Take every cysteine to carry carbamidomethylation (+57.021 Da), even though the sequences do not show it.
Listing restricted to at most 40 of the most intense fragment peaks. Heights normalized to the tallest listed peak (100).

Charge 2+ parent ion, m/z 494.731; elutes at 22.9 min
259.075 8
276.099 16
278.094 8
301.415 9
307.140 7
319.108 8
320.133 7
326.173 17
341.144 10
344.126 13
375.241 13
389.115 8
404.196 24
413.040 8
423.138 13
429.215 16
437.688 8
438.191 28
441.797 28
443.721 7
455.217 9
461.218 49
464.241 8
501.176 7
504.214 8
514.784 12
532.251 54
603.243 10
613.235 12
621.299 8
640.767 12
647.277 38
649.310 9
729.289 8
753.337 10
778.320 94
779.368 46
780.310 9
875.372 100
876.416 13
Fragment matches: y(2)+ = 307.140, y(3)+ = 404.196, y(4)+ = 461.218, y(5)+ = 532.251, y(6)+ = 647.277, y(7)+ = 778.320, y(8)+ = 875.372, y(8)++ = 438.191, internal DAGP = 341.144, internal PMD = 344.126
Call: LPMDAGPCK
Confidence: 99%
Modifications: only the fixed ones
Chemical formula: C41H69N11O13S2
Calculated mass: 987.4518 Da
Matched intensity: 54%
Neutral mass: 987.447 Da
Order not fixed by the main ion series: C8-K9

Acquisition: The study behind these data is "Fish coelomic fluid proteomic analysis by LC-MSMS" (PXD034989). The enzyme used for digestion was trypsin. Acquisition instrument: timsTOF Pro.